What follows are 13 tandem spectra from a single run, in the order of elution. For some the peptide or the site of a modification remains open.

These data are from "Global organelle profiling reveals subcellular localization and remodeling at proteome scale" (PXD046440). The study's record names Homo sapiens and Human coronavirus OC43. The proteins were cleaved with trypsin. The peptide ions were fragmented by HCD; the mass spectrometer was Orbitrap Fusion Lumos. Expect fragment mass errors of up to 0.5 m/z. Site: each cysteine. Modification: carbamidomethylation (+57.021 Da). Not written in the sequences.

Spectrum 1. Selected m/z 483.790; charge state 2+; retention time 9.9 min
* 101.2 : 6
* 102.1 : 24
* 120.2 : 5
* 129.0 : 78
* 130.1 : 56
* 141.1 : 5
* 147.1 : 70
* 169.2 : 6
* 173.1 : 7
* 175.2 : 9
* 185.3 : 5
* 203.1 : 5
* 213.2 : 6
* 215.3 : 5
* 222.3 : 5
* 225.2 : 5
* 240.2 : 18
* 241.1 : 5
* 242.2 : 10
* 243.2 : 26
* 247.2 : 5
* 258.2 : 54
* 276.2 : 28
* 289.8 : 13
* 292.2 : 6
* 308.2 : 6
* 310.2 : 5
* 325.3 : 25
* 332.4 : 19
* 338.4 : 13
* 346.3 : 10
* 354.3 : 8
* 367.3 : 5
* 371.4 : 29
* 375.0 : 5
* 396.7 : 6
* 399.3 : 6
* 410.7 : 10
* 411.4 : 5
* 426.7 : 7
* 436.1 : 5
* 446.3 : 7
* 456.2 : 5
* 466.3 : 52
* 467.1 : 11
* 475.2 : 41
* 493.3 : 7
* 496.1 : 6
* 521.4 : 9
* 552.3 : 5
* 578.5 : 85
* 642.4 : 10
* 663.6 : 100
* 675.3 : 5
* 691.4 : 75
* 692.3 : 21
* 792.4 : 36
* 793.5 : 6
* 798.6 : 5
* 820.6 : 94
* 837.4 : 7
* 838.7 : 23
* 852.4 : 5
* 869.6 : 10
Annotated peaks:
147.1  y1
276.2  y2
446.3  y4
642.4  y6
798.6  y7
869.6  y8
169.2  b2
325.3  b3
521.4  b5
578.5  b6
289.8  b6²⁺
691.4  b7
346.3  b7²⁺
820.6  b8
129.0  y1-H2O
371.4  y3-H2O
308.2  b3-NH3
141.1  a2
475.2  precursor-H2O²⁺
692.3  b7 M+1
Peptide call: PARPVGIEK - firm, 99%
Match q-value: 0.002
Protein: Cation-independent mannose-6-phosphate receptor (IGF2R, P11717)
Organism: Homo sapiens

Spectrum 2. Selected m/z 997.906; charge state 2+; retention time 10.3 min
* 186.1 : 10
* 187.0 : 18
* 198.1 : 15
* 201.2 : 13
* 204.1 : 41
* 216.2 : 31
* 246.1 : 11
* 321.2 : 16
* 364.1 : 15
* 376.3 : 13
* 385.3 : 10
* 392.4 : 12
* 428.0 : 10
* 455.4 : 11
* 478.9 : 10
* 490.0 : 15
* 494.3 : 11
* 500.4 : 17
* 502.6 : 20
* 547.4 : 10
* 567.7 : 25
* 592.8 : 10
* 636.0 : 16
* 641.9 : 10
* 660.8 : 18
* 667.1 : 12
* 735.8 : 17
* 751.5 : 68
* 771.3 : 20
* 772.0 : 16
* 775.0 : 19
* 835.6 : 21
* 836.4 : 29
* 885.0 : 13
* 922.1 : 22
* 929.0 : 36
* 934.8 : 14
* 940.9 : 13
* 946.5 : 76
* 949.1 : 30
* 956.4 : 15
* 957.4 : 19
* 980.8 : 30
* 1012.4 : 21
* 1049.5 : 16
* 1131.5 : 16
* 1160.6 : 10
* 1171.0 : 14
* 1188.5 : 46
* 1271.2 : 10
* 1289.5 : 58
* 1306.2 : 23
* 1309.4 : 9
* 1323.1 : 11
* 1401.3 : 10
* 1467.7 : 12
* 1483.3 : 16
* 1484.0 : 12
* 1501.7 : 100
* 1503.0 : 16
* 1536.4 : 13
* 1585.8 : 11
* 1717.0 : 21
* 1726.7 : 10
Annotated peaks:
376.3  y4
547.4  y7
946.5  y14
1131.5  y16
1188.5  y17
1289.5  y18
1501.7  y20
751.5  y20²⁺
494.3  b5
1049.5  b11
836.4  a9
Peptide call: MM[+15.9949]SGAPDTGGQGGGGGGGGGGGSGR - tentative, 60% / M[+15.9949]MSGAPDTGGQGGGGGGGGGGGSGR - speculative, 30%
Protein: ER membrane protein complex subunit 10 (EMC10, Q5UCC4)
Organism: Homo sapiens

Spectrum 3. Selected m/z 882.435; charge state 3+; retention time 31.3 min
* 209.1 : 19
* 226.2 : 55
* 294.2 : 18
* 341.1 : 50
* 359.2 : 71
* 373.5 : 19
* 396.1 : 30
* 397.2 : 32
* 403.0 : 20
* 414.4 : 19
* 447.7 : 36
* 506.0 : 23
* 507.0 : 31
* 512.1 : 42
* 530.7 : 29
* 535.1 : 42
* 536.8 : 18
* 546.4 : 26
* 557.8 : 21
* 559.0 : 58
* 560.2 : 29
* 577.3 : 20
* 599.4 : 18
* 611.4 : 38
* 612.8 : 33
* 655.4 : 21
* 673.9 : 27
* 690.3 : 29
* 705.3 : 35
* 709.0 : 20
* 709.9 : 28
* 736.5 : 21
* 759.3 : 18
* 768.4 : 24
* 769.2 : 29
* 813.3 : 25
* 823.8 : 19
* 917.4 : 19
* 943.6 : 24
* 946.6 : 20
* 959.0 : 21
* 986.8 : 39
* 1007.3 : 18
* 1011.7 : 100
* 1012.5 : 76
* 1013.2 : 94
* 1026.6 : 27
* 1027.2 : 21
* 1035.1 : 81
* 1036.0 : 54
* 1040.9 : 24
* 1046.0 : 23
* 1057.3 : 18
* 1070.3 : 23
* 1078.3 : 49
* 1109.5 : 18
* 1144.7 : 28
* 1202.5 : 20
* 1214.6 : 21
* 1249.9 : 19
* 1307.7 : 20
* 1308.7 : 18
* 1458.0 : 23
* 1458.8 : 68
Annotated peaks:
507.0  y9²⁺
1458.8  y13
986.8  y18²⁺
1035.1  y19²⁺
359.2  b3
577.3  b5
226.2  y2-H2O
599.4  y5-NH3
341.1  b3-H2O
690.3  b13-H2O²⁺ or y19³⁺
1249.9  y23-H2O²⁺ or b23²⁺
Peptide call: ENDMSPSNNVVPIHVPPTTEN[+0.9840]KPK - tentative, 45% / ENDMSPSNN[+0.9840]VVPIHVPPTTENKPK - speculative, 5% / ENDMSPSN[+0.9840]NVVPIHVPPTTENKPK - speculative, 5%

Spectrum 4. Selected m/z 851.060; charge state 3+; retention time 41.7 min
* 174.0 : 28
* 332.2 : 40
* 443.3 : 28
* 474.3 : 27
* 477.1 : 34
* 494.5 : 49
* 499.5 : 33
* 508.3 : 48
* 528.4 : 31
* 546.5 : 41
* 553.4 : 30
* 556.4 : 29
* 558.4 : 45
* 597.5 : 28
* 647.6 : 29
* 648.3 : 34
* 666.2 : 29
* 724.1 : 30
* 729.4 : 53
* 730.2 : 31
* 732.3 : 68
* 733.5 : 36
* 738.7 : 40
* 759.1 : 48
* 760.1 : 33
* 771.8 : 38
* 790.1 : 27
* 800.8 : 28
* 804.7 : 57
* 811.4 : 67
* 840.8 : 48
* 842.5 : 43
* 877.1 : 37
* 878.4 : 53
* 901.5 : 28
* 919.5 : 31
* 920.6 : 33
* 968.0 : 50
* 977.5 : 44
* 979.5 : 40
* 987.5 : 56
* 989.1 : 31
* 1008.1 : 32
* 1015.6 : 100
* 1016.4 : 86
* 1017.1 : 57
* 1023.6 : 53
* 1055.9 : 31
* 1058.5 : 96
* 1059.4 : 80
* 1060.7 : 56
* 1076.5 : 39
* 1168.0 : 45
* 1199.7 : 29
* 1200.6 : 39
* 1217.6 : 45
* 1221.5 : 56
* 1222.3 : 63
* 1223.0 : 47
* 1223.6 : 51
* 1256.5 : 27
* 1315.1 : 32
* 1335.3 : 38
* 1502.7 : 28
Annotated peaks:
546.5  y5
732.3  y7
1015.6  y9
508.3  y9²⁺
1217.6  y11
666.2  y12²⁺
840.8  y15²⁺
528.4  b4
987.5  b8
1058.5  b9
1221.5  b10
1060.7  b18²⁺
1199.7  y11-H2O
901.5  y8-NH3 or b15-H2O²⁺
1059.4  b9 M+1
Peptide call: RLEENDDDAYLN[+0.9840]SPWADNTALK - tentative, 50% / RLEENDDDAYLNSPWADN[+0.9840]TALK - speculative, 10% / RLEENDDDAYLNSPWADNTALK via the M+1 peak - speculative, 10%

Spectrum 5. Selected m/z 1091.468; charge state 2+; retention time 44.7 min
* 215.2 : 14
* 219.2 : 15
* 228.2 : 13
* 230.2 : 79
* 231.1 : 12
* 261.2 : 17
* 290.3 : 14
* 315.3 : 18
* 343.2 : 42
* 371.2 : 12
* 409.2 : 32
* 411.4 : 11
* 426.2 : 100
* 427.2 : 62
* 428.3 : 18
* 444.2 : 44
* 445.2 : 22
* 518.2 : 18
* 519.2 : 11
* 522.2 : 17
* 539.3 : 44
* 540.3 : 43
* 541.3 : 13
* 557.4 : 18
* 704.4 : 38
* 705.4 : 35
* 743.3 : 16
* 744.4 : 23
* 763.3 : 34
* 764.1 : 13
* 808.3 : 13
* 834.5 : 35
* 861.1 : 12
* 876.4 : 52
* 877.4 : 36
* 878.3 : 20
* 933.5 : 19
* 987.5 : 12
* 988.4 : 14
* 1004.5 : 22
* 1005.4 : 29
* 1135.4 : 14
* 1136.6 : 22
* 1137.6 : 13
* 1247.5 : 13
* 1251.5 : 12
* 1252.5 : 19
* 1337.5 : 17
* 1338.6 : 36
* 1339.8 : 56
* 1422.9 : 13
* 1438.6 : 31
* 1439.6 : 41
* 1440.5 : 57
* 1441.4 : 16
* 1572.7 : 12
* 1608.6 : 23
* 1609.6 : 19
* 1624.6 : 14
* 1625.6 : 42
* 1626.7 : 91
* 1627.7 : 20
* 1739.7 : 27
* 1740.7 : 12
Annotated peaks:
261.2  y2
518.2  y4
704.4  y6
876.4  y8
1005.4  y9
1136.6  y10
1251.5  y11
1338.6  y12
1439.6  y13
1625.6  y14
230.2  b2
343.2  b3
444.2  b4
557.4  b5
743.3  b6
371.2  y3-H2O
987.5  y9-H2O
988.4  y9-NH3
1608.6  y14-NH3
861.1  y15-H2O²⁺
426.2  b4-H2O
539.3  b5-H2O
315.3  a3
877.4  y8 M+1
1137.6  y10 M+1
1609.6  y14-NH3 M+1
Peptide call: DNLTLWTSDMQ[+0.9840]GDGEEQNK - fair, 75% / DNLTLWTSDMQGDGEEQ[+0.9840]NK - speculative, 10%
Protein: 14-3-3 protein epsilon (YWHAE, P62258)
Organism: Homo sapiens

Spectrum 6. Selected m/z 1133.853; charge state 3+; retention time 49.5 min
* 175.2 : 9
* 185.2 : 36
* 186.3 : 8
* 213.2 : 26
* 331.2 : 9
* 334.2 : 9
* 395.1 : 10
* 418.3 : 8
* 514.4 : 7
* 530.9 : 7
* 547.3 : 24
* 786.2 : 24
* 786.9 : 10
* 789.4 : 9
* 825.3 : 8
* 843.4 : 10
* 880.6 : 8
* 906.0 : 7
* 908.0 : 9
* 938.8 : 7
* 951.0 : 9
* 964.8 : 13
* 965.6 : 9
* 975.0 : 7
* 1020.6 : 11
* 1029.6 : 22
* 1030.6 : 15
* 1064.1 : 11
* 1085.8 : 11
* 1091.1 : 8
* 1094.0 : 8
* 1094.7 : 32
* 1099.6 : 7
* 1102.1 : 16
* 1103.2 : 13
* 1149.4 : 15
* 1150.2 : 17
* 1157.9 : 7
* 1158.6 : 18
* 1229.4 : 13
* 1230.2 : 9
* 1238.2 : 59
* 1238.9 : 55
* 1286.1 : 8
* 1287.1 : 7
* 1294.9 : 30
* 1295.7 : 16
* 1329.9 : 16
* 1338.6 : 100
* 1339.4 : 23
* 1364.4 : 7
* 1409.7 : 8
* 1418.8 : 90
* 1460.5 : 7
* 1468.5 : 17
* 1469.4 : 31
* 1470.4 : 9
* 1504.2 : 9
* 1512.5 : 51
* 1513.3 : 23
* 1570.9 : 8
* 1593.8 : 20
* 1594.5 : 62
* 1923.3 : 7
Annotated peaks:
175.2  y1
547.3  y5
331.2  y6²⁺
789.4  y7
395.1  y7²⁺
1570.9  y14
786.2  y14²⁺
843.4  y15²⁺
908.0  y16²⁺
1029.6  y18²⁺
1094.0  y19²⁺
1158.6  y20²⁺
1238.2  y21²⁺
1294.9  y22²⁺
1338.6  y23²⁺
1418.8  y24²⁺
1469.4  y25²⁺
1512.5  y26²⁺
1594.5  y27²⁺
213.2  b2
1150.2  b19²⁺
1020.6  y18-H2O²⁺
1286.1  y22-H2O²⁺
1329.9  y23-H2O²⁺
1409.7  y24-H2O²⁺
185.2  a2
964.8  b16²⁺ or y17²⁺
Peptide call: LVYSTCSLCQ[+0.9840]EENEDVVRDALQQNPGAFR - fair, 65% / LVYSTCSLCQEEN[+0.9840]EDVVRDALQQNPGAFR - speculative, 25%
Protein: 28S rRNA (cytosine-C(5))-methyltransferase (NSUN5, Q96P11)
Organism: Homo sapiens

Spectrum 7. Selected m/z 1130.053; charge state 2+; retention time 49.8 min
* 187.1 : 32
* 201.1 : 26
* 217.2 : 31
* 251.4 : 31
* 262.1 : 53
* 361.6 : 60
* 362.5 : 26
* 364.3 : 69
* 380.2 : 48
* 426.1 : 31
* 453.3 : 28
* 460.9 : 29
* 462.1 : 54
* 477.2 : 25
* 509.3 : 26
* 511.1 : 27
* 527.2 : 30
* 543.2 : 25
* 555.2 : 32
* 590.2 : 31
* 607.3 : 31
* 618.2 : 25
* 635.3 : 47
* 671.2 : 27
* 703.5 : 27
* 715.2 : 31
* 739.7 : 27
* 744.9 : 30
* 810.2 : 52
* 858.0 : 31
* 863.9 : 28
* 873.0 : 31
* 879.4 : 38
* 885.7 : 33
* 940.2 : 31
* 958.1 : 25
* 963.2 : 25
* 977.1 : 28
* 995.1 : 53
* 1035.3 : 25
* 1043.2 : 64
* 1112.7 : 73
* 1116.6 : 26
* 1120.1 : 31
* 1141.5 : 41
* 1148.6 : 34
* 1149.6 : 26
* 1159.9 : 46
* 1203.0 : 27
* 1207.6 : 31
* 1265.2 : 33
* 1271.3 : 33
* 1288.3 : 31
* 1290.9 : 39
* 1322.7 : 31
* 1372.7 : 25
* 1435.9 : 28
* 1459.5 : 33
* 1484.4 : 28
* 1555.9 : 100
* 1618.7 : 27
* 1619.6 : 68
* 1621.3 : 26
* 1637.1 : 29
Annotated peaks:
361.6  y3
703.5  y6
1159.9  y11
810.2  y15²⁺
940.2  y17²⁺
251.4  b2
380.2  b3
527.2  b4
1555.9  b14
509.3  b4-H2O
Peptide call: YSEFLPSM[+15.9949]QSAQGLITQVDK via the M+1 peak - fair, 80% / YSEFLPSM[+15.9949]Q[+0.9840]SAQGLITQVDK - speculative, 10%
Protein: Centromere/kinetochore protein zw10 homolog (ZW10, O43264)
Organism: Homo sapiens

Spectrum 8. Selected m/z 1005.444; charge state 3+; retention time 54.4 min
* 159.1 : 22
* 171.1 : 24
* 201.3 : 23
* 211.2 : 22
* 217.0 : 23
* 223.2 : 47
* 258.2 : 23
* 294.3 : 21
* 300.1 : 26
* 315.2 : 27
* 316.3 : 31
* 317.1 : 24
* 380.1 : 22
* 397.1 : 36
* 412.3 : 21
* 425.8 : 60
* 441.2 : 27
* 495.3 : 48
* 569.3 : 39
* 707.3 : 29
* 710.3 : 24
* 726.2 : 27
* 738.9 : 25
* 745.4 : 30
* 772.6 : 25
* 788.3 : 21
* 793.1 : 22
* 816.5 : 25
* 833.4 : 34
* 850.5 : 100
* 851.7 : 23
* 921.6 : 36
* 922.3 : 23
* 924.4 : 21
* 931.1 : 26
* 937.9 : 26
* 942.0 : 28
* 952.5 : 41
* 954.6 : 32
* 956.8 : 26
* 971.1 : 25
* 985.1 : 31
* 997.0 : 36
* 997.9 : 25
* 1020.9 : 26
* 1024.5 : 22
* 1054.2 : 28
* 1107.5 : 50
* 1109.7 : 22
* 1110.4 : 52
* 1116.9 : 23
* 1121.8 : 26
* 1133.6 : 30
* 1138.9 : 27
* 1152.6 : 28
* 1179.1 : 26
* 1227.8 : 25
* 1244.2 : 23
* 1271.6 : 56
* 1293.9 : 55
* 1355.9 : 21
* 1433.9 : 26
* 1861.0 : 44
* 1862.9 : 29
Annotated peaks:
441.2  y3
569.3  y4
850.5  y7
425.8  y7²⁺
921.6  y8
1107.5  y9
1433.9  y11
1861.0  y15
931.1  y15²⁺
1109.7  y18²⁺
380.1  b3
495.3  b4
1355.9  b23²⁺
833.4  y7-NH3
772.6  y12-H2O²⁺
223.2  a2
159.1  W immonium
Peptide call: SYEDMIGEEVPSDQYYWAPLAQHER via the M+1 peak - good, 85%
Protein: Catenin delta-1 (CTNND1, O60716)
Organism: Homo sapiens

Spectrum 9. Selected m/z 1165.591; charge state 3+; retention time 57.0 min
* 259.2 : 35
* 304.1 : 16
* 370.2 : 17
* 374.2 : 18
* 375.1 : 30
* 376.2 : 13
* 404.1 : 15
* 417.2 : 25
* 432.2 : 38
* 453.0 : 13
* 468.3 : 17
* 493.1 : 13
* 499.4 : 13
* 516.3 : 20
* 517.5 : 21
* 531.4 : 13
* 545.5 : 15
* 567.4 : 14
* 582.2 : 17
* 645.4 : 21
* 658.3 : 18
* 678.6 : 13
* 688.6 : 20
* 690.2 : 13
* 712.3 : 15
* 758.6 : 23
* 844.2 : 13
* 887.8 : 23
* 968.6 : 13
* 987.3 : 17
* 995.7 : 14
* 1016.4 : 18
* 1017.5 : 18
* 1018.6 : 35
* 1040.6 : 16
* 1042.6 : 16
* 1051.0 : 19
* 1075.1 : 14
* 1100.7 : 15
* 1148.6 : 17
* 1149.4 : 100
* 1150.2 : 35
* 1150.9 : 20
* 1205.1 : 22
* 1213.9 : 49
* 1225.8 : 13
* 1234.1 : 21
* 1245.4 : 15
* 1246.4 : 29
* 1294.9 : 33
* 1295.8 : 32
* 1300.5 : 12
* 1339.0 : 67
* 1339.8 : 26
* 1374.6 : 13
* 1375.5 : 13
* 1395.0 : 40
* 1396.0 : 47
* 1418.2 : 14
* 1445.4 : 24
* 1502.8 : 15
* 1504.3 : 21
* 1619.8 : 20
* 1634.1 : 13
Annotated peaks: -
Peptide call: no confident match

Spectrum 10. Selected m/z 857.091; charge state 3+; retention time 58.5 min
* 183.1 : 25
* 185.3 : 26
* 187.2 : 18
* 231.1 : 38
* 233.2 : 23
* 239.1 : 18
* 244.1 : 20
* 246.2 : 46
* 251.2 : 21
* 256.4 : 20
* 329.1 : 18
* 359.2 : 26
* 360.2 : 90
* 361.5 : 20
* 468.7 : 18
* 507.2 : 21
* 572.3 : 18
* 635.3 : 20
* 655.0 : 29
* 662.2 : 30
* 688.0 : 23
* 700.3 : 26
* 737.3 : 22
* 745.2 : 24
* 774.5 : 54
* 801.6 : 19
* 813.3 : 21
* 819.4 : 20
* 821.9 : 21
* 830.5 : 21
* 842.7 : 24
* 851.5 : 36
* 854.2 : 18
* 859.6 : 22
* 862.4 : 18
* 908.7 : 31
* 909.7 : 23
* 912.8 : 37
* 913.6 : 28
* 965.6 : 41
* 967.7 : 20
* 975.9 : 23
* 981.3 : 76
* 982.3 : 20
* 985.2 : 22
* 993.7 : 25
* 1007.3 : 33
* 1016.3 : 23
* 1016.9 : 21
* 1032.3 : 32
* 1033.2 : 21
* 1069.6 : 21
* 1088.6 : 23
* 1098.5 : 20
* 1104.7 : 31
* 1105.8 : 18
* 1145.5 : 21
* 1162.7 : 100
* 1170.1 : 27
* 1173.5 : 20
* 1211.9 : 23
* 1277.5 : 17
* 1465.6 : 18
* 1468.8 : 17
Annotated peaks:
246.2  y2
774.5  y13²⁺
912.8  y15²⁺
981.3  y16²⁺
737.3  y18³⁺
1170.1  y19²⁺
231.1  b2
360.2  b3
507.2  b4
745.2  b6
908.7  b15²⁺
1016.3  b17²⁺
1211.9  b20²⁺
1088.6  b18-H2O²⁺
965.6  y8 or b16²⁺
Peptide call: DDEFTHLYTLIVRPDNTYEVK via the M+1 peak - speculative, 35% / DDEFTHLYTLIVRPDN[+0.9840]TYEVK - speculative, 30%

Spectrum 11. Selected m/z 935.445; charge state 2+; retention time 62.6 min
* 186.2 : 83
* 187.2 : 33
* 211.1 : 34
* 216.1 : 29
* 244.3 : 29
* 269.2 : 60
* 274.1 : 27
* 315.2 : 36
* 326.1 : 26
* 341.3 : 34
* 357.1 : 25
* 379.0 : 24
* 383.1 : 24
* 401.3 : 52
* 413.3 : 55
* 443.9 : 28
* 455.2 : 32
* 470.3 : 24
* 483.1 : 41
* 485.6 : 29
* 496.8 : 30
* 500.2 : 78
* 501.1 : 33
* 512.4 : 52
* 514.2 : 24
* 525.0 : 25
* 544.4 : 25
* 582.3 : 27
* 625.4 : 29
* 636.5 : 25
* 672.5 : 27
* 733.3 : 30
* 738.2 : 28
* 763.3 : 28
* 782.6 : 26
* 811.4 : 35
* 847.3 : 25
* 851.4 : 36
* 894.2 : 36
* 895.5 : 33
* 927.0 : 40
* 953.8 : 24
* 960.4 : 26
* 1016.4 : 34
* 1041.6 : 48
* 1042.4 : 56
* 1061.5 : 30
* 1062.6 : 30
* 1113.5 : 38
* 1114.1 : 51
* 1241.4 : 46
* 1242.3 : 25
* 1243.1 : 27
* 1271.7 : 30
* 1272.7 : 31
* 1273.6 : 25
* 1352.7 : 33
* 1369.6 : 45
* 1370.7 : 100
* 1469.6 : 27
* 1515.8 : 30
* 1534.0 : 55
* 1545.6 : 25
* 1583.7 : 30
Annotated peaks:
763.3  y7
894.2  y8
1041.6  y9
1369.6  y12
186.2  b2
401.3  b4
500.2  b5
514.2  y5-NH3
269.2  b3-H2O
383.1  b4-H2O
501.1  b5 M+1
Peptide call: NATNVEQAFMTMAAEIK via the M+1 peak - fair, 65% / NATNVEQ[+0.9840]AFMTMAAEIK - speculative, 10%

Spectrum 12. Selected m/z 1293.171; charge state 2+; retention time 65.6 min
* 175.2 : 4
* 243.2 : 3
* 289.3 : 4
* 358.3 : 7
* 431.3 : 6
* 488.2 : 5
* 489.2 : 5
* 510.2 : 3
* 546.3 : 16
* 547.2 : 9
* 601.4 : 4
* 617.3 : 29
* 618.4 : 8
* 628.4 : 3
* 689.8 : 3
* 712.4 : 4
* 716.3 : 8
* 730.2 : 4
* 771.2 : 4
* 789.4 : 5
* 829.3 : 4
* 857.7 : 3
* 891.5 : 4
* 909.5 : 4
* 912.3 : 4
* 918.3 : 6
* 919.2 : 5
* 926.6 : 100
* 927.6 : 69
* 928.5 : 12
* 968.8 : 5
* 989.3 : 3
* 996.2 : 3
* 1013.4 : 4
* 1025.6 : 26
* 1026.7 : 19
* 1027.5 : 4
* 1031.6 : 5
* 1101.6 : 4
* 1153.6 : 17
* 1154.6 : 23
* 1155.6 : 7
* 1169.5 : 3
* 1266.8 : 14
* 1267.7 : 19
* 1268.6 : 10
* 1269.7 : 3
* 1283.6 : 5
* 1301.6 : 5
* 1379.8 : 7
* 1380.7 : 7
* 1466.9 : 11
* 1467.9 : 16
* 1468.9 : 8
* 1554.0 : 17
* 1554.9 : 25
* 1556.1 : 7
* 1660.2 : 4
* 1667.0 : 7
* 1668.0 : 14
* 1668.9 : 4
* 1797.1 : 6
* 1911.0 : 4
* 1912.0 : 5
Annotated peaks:
175.2  y1
289.3  y2
617.3  y6
716.3  y7
926.6  y9
1025.6  y10
1154.6  y11
1267.7  y12
1467.9  y14
1554.9  y15
1668.0  y16
1797.1  y17
431.3  b4
789.4  b7
918.3  b8
1031.6  b9
909.5  y9-NH3
771.2  b7-H2O
1013.4  b9-H2O
1101.6  b10-NH3
1301.6  b12-NH3
546.3  b5 or y5
618.4  y6 M+1
919.2  b8 M+1
927.6  y9 M+1
1026.7  y10 M+1
1155.6  y11 M+1
1268.6  y12 M+1
1468.9  y14 M+1
1556.1  y15 M+1
1668.9  y16 M+1
Peptide call: TSIEDQDELSSLLQ[+0.9840]VPLVAGTVNR - tentative, 55% / TSIEDQDELSSLLQVPLVAGTVNR via the M+1 peak - speculative, 30%
Protein: Eukaryotic translation initiation factor 6 (EIF6, P56537)
Organism: Homo sapiens

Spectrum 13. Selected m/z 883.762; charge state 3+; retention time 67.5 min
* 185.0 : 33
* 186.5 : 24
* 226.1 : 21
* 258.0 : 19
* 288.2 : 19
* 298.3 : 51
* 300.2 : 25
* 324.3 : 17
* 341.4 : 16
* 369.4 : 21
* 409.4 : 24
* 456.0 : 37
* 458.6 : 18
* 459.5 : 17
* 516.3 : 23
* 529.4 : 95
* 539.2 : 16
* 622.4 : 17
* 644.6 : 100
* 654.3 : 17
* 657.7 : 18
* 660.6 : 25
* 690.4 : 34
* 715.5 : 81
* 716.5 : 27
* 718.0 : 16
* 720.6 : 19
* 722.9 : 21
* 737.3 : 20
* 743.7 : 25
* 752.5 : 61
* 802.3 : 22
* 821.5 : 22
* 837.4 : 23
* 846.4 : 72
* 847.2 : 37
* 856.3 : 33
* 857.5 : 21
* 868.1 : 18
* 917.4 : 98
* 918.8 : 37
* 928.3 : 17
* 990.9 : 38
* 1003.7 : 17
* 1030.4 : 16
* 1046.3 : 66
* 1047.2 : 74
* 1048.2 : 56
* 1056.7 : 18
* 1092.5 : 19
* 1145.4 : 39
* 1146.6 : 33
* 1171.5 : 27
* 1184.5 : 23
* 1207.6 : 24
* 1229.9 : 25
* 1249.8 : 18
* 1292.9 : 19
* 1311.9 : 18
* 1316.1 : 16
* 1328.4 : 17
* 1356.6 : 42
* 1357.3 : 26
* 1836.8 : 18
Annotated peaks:
288.2  y2
529.4  y5
644.6  y6
715.5  y7
846.4  y8
917.4  y9
1046.3  y10
1145.4  y11
1047.2  y20²⁺
185.0  b2
298.3  b3
369.4  b4
1056.7  b11
1171.5  b12
1356.6  b14
752.5  b15²⁺
802.3  b16²⁺
716.5  y7 M+1
847.2  y8 M+1
1146.6  y11 M+1
Peptide call: LALADAGDTVEDANFVEAMADAGILR via the M+1 peak - tentative, 45% / LALADAGDTVEDAN[+0.9840]FVEAMADAGILR - speculative, 30%